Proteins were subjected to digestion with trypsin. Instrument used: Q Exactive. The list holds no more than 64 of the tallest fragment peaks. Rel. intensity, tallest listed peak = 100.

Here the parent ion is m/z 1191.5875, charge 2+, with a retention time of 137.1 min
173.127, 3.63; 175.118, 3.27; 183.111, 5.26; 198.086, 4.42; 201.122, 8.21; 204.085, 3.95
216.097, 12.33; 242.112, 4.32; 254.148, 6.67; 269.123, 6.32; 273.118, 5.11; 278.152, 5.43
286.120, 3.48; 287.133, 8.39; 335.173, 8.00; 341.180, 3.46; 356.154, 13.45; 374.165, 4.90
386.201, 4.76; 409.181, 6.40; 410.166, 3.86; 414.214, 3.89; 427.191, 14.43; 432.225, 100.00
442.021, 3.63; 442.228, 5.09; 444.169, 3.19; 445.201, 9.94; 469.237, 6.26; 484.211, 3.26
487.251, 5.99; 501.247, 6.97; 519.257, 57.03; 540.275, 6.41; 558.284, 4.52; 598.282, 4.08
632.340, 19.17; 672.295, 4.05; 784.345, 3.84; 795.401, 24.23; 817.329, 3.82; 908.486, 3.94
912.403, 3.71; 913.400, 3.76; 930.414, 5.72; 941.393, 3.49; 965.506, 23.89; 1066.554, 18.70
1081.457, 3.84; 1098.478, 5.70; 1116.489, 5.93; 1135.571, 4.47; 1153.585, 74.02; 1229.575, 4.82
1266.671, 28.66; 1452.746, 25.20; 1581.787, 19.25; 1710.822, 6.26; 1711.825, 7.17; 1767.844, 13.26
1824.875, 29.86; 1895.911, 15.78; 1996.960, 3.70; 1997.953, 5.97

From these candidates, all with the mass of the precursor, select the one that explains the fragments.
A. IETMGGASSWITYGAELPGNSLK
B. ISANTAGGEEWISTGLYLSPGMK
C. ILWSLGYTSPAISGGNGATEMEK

B (ISANTAGGEEWISTGLYLSPGMK). Tally of matched b and y ions: 1 for A, 25 for B and 0 for C.

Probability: 0.99
Explained peaks: y2 at 278.152 | y3 at 335.173 | y4 at 432.225 | y5 at 519.257 | y6 at 632.340 | y7 at 795.401 | y8 at 908.486 | y9 at 965.506 | y10 at 1066.554 | y11 at 1153.585 | y12 at 1266.671 | y13 at 1452.746 | y14 at 1581.787 | y15 at 1710.822 | y16 at 1767.844 | y17 at 1824.875 | y18 at 1895.911 | y19 at 1996.960 | b2 at 201.122 | b4 at 386.201 | b5 at 487.251 | b6 at 558.284 | b10 at 930.414 | b11 at 1116.489 | b12 at 1229.575 | y4-H2O at 414.214 | y5-H2O at 501.247 | y11-H2O at 1135.571 | b2-H2O at 183.111 | b3-H2O at 254.148 | b5-H2O at 469.237 | b6-H2O at 540.275 | b7-NH3 at 598.282 | b9-NH3 at 784.345 | b10-H2O at 912.403 | b11-H2O at 1098.478 | a2 at 173.127 | int(NT-H2O) at 198.086 | int(NT) at 216.097 | int(SPG) at 242.112 | int(ANT-H2O) at 269.123 | int(SAN) at 273.118 | int(PGM) at 286.120 | int(ANT) at 287.133 | int(SANT) at 374.165 | b10-H2O isotope at 913.400 | y15 isotope at 1711.825 | y19 isotope at 1997.953